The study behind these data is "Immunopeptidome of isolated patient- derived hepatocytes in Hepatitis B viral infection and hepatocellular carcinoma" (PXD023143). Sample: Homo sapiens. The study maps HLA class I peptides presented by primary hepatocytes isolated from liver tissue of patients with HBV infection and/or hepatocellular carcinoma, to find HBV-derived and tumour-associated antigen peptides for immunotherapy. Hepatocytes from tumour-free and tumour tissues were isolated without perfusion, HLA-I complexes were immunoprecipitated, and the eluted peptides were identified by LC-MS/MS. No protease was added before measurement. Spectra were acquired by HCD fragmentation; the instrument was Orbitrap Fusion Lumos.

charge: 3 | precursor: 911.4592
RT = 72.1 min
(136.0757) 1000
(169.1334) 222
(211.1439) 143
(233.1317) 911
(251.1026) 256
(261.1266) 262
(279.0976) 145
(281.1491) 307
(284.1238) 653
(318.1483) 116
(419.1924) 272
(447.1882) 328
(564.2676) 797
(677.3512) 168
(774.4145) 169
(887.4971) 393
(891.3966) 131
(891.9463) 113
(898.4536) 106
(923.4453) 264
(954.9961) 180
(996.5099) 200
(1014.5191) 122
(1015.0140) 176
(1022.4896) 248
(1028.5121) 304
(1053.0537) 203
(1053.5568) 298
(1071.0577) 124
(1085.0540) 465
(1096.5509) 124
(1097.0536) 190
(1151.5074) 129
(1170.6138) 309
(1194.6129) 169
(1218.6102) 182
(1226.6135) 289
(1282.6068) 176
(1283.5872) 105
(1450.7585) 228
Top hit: M(ox)IGENVDEKHLPTLDHPIIPADYV (confidence 0.90)
Chemical formula: C122H190N30O39S
Calculated monoisotopic mass: 2731.3527 Da
Precursor error: +1.1 ppm
Share of listed intensity explained: 65%
Organism: Homo sapiens
Stretches of unproven order: M1-I2, N5-L11, P12-H16, P17-I18, P20-D22, Y23-V24
Fragment ions: 136.0757 immonium Y, 211.1439 LP internal, 233.1317 a2, 251.1026 DY-CO internal, 261.1266 b2, 279.0976 DY internal, 281.1491 y2, 284.1238 PAD internal, 318.1483 b3, 447.1882 b4, 564.2676 y5, 677.3512 y6, 923.4453 b16^2+, 1028.5121 b18^2+, 1085.0540 b19^2+, 1151.5074 b10-H2O, 1218.6102 b11-CH4SO, 1226.6135 b22^2+, 1282.6068 b11, 1450.7585 y13